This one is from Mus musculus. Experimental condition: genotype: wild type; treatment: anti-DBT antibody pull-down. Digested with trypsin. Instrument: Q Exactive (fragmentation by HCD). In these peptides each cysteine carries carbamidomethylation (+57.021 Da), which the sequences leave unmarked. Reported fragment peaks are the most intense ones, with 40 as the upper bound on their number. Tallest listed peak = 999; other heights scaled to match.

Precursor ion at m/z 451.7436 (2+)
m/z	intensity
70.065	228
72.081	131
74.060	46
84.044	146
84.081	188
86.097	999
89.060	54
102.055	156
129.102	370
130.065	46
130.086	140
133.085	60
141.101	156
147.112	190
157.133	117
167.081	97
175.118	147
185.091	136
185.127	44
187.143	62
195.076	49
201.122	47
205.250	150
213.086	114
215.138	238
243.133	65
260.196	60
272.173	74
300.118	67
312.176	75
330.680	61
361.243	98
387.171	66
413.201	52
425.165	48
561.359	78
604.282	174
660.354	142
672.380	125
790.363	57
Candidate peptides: {"[+26.0157]-EGETVTLK": "moderate, 80%", "anything else": "very weak, 20%"}
Precursor neutral mass: 901.473 Da
Assignments:
70.065	228	?
72.081	131	Imm-V
74.060	46	Imm-T
84.044	146	Imm-E-H2O
84.081	188	Imm-K-NH3
86.097	999	Imm-L/I
89.060	54	?
102.055	156	Imm-E
129.102	370	y1-H2O+
130.065	46	?
130.086	140	y1-NH3+
133.085	60	?
141.101	156	?
147.112	190	y1+
157.133	117	?
167.081	97	?
175.118	147	?
185.091	136	a2+
185.127	44	?
187.143	62	int TL-CO
195.076	49	b2-H2O+
201.122	47	int TV
205.250	150	?
213.086	114	b2+
215.138	238	int TL
243.133	65	?
260.196	60	y2+
272.173	74	?
300.118	67	?
312.176	75	?
330.680	61	?
361.243	98	y3+
387.171	66	?
413.201	52	?
425.165	48	b4-H2O+
561.359	78	y5+
604.282	174	?
660.354	142	?
672.380	125	?
790.363	57	?